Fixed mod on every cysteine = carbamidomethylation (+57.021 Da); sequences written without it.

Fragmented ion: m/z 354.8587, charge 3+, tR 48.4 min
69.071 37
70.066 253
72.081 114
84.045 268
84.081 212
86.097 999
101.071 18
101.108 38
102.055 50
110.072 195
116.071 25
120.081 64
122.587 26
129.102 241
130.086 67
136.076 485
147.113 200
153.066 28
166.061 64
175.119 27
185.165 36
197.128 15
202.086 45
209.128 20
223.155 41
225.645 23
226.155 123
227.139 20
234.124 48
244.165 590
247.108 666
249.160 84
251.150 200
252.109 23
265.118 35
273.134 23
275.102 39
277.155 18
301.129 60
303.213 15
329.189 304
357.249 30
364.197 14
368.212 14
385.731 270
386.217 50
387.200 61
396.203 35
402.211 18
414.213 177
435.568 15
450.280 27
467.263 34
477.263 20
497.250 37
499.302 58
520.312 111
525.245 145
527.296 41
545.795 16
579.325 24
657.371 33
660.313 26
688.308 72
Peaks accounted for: 147.113 [y1 +K] | 244.165 [y2 +P] | 122.587 [y2^2] | 357.249 [y3 +I] | 520.312 [y4 +Y] | 657.371 [y5 +H] | 329.189 [y5^2] | 385.731 [y6^2 +L] | 467.263 [y7^2 +Y] | 129.102 [y1-H2O] | 130.086 [y1-NH3] | 226.155 [y2-H2O] | 227.139 [y2-NH3] | 275.102 [b2-H2O] | 525.245 [b4-H2O] | 688.308 [b5-H2O] | 102.055 [a1] | 265.118 [a2] | 223.155 [internal LH-CO] | 249.160 [internal YL-CO] | 251.150 [internal LH] | 273.134 [internal HY-CO] | 277.155 [internal YL] | 301.129 [internal HY] | 414.213 [internal YLH] | 527.296 [internal LHYI] | 70.066 [immonium P] | 84.045 [immonium E-H2O] | 84.081 [immonium K-NH3] | 86.097 [immonium L/I] | 101.108 [immonium K] | 110.072 [immonium H] | 136.076 [immonium Y]
Call: EYLHYIPK
Estimated confidence: 99%
Other possibilities: n/a
PTMs: none
Error: -0.3 ppm
Matched intensity: 77%
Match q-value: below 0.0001
Protein: Small subunit ribosomal protein S11 (CNAG_00672, J9VHE4)
Residues: 88-95
Taxon: Cryptococcus neoformans
Measured neutral mass: 1061.554 Da

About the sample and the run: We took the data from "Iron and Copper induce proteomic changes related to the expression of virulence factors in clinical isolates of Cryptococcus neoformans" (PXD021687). The specimen is from Cryptococcus neoformans VNI. Conditions of this sample: strain: clinical isolate 2807 (VNI); material: cytoplasmic protein extract of yeast cells; medium: minimal medium. Proteolysis: trypsin. Which instrument? Q Exactive HF.